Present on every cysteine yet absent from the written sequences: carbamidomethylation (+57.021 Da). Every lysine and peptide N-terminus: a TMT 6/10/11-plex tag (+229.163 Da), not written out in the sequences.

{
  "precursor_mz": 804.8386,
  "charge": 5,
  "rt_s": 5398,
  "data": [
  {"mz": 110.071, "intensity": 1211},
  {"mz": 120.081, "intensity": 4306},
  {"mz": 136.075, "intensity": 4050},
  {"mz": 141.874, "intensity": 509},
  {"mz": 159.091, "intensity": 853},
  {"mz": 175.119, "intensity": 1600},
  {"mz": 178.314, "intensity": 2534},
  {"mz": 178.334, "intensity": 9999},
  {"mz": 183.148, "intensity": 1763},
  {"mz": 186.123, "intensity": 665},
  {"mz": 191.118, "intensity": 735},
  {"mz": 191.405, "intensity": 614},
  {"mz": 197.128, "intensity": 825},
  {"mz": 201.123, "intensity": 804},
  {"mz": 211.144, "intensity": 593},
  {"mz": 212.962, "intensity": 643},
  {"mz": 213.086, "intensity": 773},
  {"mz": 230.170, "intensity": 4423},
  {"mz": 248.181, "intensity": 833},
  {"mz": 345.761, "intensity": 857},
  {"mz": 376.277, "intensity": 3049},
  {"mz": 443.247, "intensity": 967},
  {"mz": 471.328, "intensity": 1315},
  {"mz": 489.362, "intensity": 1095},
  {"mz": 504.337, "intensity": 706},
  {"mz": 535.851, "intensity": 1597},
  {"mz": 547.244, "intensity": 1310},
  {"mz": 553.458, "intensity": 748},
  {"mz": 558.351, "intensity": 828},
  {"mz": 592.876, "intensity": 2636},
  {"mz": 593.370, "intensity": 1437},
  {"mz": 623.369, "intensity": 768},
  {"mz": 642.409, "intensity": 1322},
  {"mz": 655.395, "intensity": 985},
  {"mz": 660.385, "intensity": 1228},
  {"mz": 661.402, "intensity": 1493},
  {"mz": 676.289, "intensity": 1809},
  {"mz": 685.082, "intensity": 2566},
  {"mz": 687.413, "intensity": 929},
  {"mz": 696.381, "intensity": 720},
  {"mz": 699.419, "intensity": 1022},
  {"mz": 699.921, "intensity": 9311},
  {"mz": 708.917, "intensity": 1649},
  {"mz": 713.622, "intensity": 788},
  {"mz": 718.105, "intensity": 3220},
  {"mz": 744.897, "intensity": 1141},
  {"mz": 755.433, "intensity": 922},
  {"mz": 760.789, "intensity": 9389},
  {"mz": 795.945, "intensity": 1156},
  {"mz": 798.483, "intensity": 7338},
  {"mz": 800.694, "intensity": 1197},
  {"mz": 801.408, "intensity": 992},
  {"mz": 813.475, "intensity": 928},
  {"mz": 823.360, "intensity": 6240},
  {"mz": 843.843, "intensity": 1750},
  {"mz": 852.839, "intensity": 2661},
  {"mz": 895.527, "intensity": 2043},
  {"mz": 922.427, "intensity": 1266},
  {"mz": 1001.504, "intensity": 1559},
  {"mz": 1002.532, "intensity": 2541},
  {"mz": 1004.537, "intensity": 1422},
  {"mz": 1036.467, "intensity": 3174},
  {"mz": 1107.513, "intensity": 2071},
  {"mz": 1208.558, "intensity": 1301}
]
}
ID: AGKLIENVDPEKAVQLYQQTANVFENEER [0.99]
Formula: C169[13C]12H290N43[15N]3O56 | Calculated monoisotopic mass: 4019.1572 Da | Error: -0.2 ppm | Protein: Gamma-soluble NSF attachment protein (NAPG, Q99747) | Position in protein: 121-149 | Species: Homo sapiens | Neutral mass: 4019.157 Da | Order not shown by the fragments: A1-I5, P10-K12, N26-E28
Annotated peaks: [(760.789, "b15^3"), (699.921, "b9^2"), (798.483, "b16^3"), (823.360, "y6"), (230.170, "cleaved tag"), (120.081, "immonium F"), (136.075, "immonium Y"), (718.105, "b14^3"), (1036.467, "y8"), (852.839, "b17^3"), (592.876, "b7^2"), (685.082, "b13^3"), (1107.513, "y9"), (895.527, "b18^3"), (676.289, "y5"), (175.119, "y1"), (535.851, "b6^2"), (661.402, "b12^3"), (642.409, "b8^2"), (471.328, "b5^2"), (547.244, "y4"), (1208.558, "y10"), (922.427, "y7"), (655.395, "internal PEKA"), (213.086, "internal DP")]

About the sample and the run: The origin of the sample is Homo sapiens. Recorded for this sample: material: cultured cells. Digestion enzyme: trypsin. Setup: Orbitrap Fusion Lumos, HCD.